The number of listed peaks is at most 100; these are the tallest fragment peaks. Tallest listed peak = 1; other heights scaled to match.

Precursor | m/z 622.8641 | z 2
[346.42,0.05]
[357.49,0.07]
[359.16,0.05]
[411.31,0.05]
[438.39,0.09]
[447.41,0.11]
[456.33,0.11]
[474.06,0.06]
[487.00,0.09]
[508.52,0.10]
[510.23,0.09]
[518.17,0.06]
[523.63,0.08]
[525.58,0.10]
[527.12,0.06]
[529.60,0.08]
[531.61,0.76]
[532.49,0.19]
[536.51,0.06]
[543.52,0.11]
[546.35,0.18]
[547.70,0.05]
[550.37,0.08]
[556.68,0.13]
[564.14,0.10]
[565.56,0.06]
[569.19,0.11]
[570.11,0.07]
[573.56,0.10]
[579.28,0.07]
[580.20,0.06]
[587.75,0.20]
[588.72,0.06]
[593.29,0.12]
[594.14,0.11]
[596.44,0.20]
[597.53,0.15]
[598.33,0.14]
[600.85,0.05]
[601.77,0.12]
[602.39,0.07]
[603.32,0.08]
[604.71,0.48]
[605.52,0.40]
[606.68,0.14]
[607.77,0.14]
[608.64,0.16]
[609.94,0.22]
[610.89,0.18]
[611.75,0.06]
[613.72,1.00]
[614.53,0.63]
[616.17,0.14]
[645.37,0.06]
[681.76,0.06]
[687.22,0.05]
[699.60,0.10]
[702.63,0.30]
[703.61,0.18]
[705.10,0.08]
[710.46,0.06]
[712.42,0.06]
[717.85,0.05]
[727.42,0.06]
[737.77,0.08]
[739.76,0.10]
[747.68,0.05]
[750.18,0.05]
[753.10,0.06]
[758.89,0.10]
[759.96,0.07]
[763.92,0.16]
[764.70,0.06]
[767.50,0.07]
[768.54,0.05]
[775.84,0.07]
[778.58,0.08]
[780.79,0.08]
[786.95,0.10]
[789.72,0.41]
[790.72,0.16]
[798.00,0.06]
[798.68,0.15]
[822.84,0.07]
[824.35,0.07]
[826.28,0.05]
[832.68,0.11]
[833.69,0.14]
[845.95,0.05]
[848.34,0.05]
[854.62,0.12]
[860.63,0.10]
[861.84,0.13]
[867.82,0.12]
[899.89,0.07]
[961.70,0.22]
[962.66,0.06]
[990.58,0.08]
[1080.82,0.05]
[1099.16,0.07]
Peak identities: y3 (346.42); y4 (447.41); y5 (546.35); y7 (702.63); y8 (789.72); y9 (860.63); y10 (961.70); b5 (456.33); b6 (543.52); b8 (699.60); b9 (798.68); b5-H2O (438.39); b12-H2O (1080.82); a4 (357.49); prec-H2O²⁺ (613.72); y7 iso1 (703.61); y8 iso1 (790.72); y10 iso1 (962.66)
Candidates: {"GLLTASGVVTAQK": "confident"}
Elemental formula: C54H97N15O18; Theoretical neutral mass: 1243.7136 Da; From protein: Uncharacterized protein (SELMODRAFT_447964, D8T3T0); Residues: 513-525; Precursor neutral mass: 1243.714 Da; Residues whose order the peaks leave open: G1-L3, G7-V8, A11-K13

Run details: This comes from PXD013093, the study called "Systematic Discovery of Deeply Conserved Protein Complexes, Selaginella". The biological material was derived from Selaginella moellendorffii. Sample details: run type: fraction series; material: green tissue; extract: native protein extract, size exclusion chromatography; fraction: SEC fraction 03. The protease used was trypsin. Instrument of acquisition: Orbitrap Fusion Lumos. MS2 resolution: low (0.5 m/z tolerance).